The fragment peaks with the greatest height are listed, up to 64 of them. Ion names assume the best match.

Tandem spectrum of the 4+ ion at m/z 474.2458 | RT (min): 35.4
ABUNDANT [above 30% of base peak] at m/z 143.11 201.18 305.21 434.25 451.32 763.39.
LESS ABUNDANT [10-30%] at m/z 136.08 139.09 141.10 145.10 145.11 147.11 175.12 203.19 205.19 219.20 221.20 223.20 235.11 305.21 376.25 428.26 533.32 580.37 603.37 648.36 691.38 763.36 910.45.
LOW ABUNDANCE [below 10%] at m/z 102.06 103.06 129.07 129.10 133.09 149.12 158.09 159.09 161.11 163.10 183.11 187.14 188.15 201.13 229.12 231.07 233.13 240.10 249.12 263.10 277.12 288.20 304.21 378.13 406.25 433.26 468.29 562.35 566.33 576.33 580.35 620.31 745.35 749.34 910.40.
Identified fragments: imm E 102.06, whole tag 305.21, int DDF 378.13, a1 406.25, b1 434.25, y1 451.32, b2 533.32, y2-H2O 562.35, y2 580.37, b3 648.36, y3-NH3 691.38, b4 763.39, b5 910.45
Candidates:
#1 (itraq8)-EVDDFFEQEK(itraq8) - 99%
Modified residues: an iTRAQ 8-plex tag on the N-terminus and an iTRAQ 8-plex tag on K10; Molecular formula: C71[13C]14H128N18[15N]2O28; Precursor error: -4.0 ppm; Cleavages seen: 7 of 9; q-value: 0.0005; Source protein: Sorting nexin 5 (SNX5, A0ABI7VXB1); Organism: Felis catus; Precursor neutral mass: 1892.954 Da; Residues whose order the peaks leave open: F6-Q8

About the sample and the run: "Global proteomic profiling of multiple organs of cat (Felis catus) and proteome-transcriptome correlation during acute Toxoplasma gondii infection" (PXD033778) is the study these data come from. Sample species: Felis catus. The sample: time: 7 days post-infection. For digestion, trypsin was used. Data were collected on TripleTOF 5600.